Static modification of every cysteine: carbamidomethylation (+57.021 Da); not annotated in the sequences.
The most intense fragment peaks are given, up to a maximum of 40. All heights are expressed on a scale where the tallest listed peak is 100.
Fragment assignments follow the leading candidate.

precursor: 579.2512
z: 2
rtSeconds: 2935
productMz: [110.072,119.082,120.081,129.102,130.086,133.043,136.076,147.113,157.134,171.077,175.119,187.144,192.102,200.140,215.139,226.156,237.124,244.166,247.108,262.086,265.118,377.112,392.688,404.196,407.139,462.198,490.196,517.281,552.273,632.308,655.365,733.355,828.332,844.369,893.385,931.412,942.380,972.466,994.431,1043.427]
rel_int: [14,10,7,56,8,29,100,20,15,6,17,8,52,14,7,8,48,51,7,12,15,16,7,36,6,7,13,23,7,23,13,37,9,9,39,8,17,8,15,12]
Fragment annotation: [(129.102, "y1-H2O"), (130.086, "y1-NH3"), (133.043, "C(cam) immonium"), (136.076, "Y immonium"), (147.113, "y1"), (226.156, "y2-H2O"), (237.124, "a2"), (244.166, "y2"), (247.108, "b2-H2O"), (262.086, "internal-TC"), (265.118, "b2"), (377.112, "internal-CTD"), (404.196, "y3"), (407.139, "b3-H2O"), (490.196, "internal-CTDI"), (517.281, "y4"), (632.308, "y5"), (733.355, "y6"), (893.385, "y7"), (994.431, "y8")]
First choice: YTCTDICPK [99%]
Chemical formula: C48H76N12O17S2
Theoretical neutral mass: 1156.4893 Da
Mass error: -1.2 ppm
Matched intensity: 70%
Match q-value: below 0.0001
Measured neutral mass: 1156.488 Da
Residues the ladder does not order: none

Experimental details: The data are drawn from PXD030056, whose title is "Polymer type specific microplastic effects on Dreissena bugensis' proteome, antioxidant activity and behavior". Biological source: Dreissena rostriformis bugensis. Recorded for this sample: material: digestive gland. Digestion was done with trypsin. The data come from Q Exactive HF-X.